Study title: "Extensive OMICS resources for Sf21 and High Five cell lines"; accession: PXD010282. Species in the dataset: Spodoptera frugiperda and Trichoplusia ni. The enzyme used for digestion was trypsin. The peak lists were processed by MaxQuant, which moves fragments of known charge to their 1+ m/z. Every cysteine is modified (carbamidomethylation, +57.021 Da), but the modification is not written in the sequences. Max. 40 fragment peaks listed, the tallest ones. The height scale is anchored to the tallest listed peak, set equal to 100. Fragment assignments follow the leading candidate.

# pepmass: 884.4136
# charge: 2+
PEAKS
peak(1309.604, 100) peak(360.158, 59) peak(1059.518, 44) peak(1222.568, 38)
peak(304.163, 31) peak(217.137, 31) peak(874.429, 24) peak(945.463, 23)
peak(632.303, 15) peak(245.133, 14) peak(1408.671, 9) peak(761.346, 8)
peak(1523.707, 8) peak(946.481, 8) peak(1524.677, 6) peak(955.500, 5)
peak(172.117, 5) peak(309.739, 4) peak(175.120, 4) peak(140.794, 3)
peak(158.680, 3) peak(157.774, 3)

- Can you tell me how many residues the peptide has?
  Residues: 15.

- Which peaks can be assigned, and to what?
  * 1309.604 = y11
* 360.158 = b3
* 1059.518 = y9
* 1222.568 = y10
* 304.163 = y2
* 217.137 = a2
* 874.429 = y7
* 945.463 = y8
* 632.303 = y5
* 245.133 = b2
* 1408.671 = y12
* 761.346 = y6
* 1523.707 = y13
* 175.120 = y1

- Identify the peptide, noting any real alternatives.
  MLDVSYNALENVDER 99%